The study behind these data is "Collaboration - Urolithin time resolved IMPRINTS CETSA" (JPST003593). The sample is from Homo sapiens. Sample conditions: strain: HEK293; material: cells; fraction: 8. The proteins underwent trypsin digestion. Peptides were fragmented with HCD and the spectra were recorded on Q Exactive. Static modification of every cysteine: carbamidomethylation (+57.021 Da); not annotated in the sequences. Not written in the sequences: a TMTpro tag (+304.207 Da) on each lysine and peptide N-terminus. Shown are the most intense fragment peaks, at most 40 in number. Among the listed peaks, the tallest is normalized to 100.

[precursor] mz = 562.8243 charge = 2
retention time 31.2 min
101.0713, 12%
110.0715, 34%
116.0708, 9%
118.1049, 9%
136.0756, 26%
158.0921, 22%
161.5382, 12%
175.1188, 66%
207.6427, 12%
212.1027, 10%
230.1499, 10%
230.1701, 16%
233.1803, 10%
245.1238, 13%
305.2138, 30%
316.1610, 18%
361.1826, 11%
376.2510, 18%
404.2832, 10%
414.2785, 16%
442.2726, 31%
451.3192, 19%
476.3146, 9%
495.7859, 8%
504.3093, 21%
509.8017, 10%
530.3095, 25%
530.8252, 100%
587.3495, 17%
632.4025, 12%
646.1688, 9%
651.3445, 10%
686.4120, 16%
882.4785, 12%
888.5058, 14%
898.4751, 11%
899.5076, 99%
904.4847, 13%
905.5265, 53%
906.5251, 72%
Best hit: AQM(ox)VLSR (confidence 0.95)
Elemental formula: C41[13C]7H86N12[15N]2O14S
Calculated mass: 1123.6344 Da
Precursor mass error: -0.3 ppm
Explained intensity: 36%
Protein: Protein scribble homolog (SCRIB, Q14160)
Neutral mass: 1123.634 Da
Interpreted peaks:
- 175.12: y1
- 376.25: b1
- 504.31: b2
- 651.34: b3
- 158.09: y1-NH3
- 245.12: y2-NH3
- 587.35: b3-CH4SO
- 686.41: b4-CH4SO
- 476.31: a2
- 530.83: prec-CH4SO^2
- 101.07: immonium Q
- 305.21: intact tag